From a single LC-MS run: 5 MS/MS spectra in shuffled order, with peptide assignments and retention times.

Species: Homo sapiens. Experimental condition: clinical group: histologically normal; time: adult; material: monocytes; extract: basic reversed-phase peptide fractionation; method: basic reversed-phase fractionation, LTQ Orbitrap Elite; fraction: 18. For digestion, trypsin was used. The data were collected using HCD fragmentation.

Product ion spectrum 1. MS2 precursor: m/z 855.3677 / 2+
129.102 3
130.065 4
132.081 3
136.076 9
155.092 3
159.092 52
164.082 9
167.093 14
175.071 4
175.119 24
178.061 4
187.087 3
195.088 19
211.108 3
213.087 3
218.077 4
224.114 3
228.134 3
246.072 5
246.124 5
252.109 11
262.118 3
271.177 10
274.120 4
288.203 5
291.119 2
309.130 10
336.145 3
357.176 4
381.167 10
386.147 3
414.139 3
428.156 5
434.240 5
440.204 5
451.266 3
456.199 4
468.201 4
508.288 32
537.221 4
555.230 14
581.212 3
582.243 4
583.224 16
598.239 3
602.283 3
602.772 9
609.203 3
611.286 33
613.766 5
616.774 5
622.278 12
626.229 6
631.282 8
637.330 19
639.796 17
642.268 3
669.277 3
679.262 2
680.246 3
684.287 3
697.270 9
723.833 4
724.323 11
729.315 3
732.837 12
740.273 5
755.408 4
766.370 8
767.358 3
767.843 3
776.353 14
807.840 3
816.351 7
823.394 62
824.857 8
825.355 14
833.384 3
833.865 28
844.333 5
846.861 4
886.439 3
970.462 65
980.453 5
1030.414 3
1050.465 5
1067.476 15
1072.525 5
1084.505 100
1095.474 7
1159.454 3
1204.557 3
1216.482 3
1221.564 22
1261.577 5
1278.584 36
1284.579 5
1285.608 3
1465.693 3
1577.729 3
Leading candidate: [Carbamyl]-N[Deamidated]SWGHNFGEEGYIR
Match probability: 99%
Assigned peaks:
136.08 immonium Y
159.09 immonium W
167.09 int GH-CO
175.12 y1
195.09 int GH
218.08 a2
224.11 int HN-CO
246.07 b2
246.12 int SW-CO
252.11 int HN
262.12 int NF
271.18 y2-NH3
274.12 int SW
288.20 y2
309.13 int GHN
381.17 int WGH
414.14 b3-H2O
434.24 y3-NH3
451.27 y3
456.20 int GHNF
468.20 int SWGH
508.29 y4
598.24 a5
602.28 y10-H2O(2+)
602.77 y10-NH3(2+)
609.20 b5-NH3
611.29 y10(2+)
626.23 b5
631.28 y11-NH3(2+)
637.33 y5
639.80 y11(2+)
723.83 y12-H2O(2+)
724.32 y12-NH3(2+)
732.84 y12(2+)
740.27 b6
766.37 y6
767.84 y13-NH3(2+)
776.35 y13(2+)
823.39 y7
846.86 p-NH3(2+)
970.46 y8
1067.48 y9-NH3
1084.51 y9
1221.56 y10
1278.58 y11
tR = 49.9 min

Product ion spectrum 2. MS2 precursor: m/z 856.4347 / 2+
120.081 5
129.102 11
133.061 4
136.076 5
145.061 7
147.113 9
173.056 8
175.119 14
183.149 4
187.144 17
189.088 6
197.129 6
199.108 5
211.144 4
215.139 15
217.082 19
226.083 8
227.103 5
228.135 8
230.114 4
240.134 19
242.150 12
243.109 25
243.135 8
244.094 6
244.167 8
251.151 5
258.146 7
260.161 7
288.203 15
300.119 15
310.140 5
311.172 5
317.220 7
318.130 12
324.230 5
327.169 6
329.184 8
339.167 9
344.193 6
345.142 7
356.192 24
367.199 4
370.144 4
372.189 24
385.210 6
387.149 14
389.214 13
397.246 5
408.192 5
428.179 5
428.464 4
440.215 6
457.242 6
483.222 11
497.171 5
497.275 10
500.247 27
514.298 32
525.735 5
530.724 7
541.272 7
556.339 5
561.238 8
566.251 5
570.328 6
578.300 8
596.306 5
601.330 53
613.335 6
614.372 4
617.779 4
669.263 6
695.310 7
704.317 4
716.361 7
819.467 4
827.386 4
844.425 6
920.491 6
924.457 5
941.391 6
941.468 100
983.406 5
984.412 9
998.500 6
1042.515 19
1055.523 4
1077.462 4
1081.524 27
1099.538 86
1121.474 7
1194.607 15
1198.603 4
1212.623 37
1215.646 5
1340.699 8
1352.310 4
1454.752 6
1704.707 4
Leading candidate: [Carbamyl]-TLNQLGTPQDSPELR
Match probability: 99%
Assigned peaks:
145.06 b1
175.12 y1
199.11 int TP
215.14 int EL-CO
227.10 int PE
228.14 int LN
240.13 b2-H2O
242.15 int QL
243.11 int NQ
243.14 int EL
244.09 int QD
258.15 b2
288.20 y2
300.12 int DSP
327.17 int TPQ
344.19 a3
356.19 int LNQ
372.19 b3
428.18 int PQDS
483.22 b4-NH3
497.28 y4-NH3
500.25 b4
514.30 y4
541.27 y10-H2O(2+)
596.31 b5-NH3
601.33 y5
613.34 b5
716.36 y6
827.39 y7-NH3
844.43 y7
924.46 y8-NH3
941.47 y8
1042.52 y9
1081.52 y10-H2O
1099.54 y10
1194.61 y11-H2O
1212.62 y11
1340.70 y12
tR = 48.8 min

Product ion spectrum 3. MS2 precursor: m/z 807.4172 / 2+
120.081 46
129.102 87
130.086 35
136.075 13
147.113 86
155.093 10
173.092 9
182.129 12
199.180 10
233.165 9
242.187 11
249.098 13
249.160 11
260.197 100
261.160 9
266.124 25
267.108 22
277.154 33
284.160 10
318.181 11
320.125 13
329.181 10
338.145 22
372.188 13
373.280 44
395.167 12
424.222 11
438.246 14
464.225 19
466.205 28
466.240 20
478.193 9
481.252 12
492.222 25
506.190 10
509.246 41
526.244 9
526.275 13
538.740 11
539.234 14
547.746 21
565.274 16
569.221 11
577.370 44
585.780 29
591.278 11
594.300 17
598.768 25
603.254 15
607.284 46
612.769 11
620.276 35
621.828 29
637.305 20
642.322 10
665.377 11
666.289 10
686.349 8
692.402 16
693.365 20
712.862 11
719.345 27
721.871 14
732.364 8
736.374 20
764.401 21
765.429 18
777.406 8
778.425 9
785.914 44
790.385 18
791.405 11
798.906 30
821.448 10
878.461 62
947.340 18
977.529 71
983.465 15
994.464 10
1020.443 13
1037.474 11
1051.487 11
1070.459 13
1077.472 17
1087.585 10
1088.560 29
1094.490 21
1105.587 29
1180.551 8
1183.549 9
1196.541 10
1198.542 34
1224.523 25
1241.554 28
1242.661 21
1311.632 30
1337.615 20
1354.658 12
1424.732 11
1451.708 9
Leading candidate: [Carbamyl]-KAEHQVGEDGFLLK
Match probability: 99%
Assigned peaks:
120.08 immonium F
129.10 y1-H2O
130.09 y1-NH3
147.11 y1
233.17 int FL-CO
242.19 y2-H2O
249.10 int EH-H2O
260.20 y2
261.16 int FL
266.12 int HQ
267.11 int EH
318.18 int GFL
320.13 int DGF
338.15 int AEH
372.19 b3
373.28 y3
395.17 int EHQ
466.21 int AEHQ
481.25 a4
492.22 b4-NH3
509.25 b4
538.74 b10-H2O(2+)
539.23 b10-NH3(2+)
547.75 b10(2+)
577.37 y5
612.77 b11-NH3(2+)
620.28 b5-NH3
621.83 y11(2+)
637.31 b5
686.35 y12(2+)
692.40 y6
712.86 y13-H2O(2+)
719.35 b6-NH3
721.87 y13(2+)
736.37 b6
798.91 p-NH3(2+)
821.45 y7
878.46 y8
977.53 y9
1020.44 b9-NH3
1037.47 b9
1087.59 y10-H2O
1088.56 y10-NH3
1094.49 b10
1105.59 y10
1224.52 b11-NH3
1241.55 b11
1337.62 b12-NH3
tR = 36.8 min

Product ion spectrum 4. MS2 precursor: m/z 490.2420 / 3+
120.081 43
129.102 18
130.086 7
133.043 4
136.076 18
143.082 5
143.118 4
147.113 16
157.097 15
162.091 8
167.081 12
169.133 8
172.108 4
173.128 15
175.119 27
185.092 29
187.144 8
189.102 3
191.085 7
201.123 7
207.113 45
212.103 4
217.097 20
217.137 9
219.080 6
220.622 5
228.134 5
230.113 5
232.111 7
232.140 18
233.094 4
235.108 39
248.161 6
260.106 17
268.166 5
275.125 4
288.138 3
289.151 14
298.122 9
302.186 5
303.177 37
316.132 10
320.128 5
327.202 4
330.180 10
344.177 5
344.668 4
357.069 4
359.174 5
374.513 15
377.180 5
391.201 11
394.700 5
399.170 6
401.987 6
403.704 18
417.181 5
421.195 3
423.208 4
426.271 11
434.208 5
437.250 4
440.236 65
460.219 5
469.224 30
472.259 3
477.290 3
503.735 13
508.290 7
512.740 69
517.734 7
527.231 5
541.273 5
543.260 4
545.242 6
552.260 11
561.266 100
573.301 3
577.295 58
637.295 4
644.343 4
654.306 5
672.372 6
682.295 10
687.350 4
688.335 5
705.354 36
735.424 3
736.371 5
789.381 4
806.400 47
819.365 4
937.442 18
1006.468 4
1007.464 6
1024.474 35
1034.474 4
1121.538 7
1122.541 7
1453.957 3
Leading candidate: FSIPSMTQHHAGR
Match probability: 99%
Assigned peaks:
120.08 immonium F
157.10 int PS-CO
167.08 int PS-H2O
173.13 int SI-CO
175.12 y1
185.09 int PS
191.09 int SM-CO
201.12 int SI
207.11 a2
212.10 int TQ-H2O
217.10 b2-H2O
219.08 int SM
220.62 y4(2+)
230.11 int TQ
232.14 y2
233.09 int MT
235.11 b2
275.13 int HH
289.15 y5(2+)
298.12 int PSM-H2O
303.18 y3
316.13 int PSM
320.13 int SMT
330.18 b3-H2O
344.67 y6-NH3(2+)
374.51 y10(3+)
394.70 y7-H2O(2+)
403.70 y7(2+)
417.18 int PSMT
423.21 y4-NH3
440.24 y4
460.22 y8-H2O(2+)
469.22 y8(2+)
503.74 y9-H2O(2+)
512.74 y9(2+)
545.24 int PSMTQ
552.26 y10-H2O(2+)
561.27 y10(2+)
577.30 y5
682.30 int PSMTQH
705.35 y6
789.38 y7-NH3
806.40 y7
937.44 y8
1006.47 y9-H2O
1024.47 y9
tR = 30.7 min

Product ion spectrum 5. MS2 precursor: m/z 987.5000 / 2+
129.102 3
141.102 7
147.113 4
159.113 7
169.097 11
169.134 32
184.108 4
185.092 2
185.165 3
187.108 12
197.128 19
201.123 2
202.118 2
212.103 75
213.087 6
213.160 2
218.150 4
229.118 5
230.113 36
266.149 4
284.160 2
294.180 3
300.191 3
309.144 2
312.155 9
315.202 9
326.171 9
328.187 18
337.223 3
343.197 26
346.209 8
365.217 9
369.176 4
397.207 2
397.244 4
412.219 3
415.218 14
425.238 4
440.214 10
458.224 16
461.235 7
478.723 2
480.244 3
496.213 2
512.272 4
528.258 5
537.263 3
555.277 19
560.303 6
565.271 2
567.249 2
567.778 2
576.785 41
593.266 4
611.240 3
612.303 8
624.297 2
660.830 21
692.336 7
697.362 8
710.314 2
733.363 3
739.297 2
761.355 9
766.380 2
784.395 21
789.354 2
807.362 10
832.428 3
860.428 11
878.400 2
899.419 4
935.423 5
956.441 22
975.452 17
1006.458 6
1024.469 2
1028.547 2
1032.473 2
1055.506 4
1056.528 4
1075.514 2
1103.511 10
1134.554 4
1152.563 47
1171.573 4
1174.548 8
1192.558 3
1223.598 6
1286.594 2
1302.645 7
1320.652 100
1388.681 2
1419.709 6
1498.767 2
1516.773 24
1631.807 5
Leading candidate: [Carbamyl]-SVIDPVPAPVGDSHVDGAAK
Match probability: 99%
Assigned peaks:
129.10 y1-H2O
141.10 int PA-CO
147.11 y1
169.10 int PA
169.13 int PV-CO
185.09 int DP-CO
185.17 int VI-CO
197.13 int PV
201.12 y2-NH3
202.12 a2
212.10 b2-H2O
213.09 int DP
213.16 int VI
218.15 y2
229.12 int ID
230.11 b2
266.15 int PAP
294.18 int PVP
312.16 int DPV
315.20 a3
326.17 int IDP
328.19 int VID
343.20 b3
346.21 y4
365.22 int PVPA
369.18 int PVGD
425.24 int VIDP
440.21 b4-H2O
458.22 b4
461.24 y5
478.72 y10(2+)
528.26 y11(2+)
537.26 b5-H2O
555.28 b5
560.30 y6
567.78 y12-H2O(2+)
576.79 y12(2+)
593.27 int PVGDSH
612.30 y13(2+)
660.83 y14(2+)
697.36 y7
766.38 y8-H2O
784.40 y8
899.42 y9
956.44 y10
1055.51 y11
1134.55 y12-H2O
1152.56 y12
1223.60 y13
1302.65 y14-H2O
1320.65 y14
1419.71 y15
1498.77 y16-H2O
1516.77 y16
1631.81 y17
tR = 43.6 min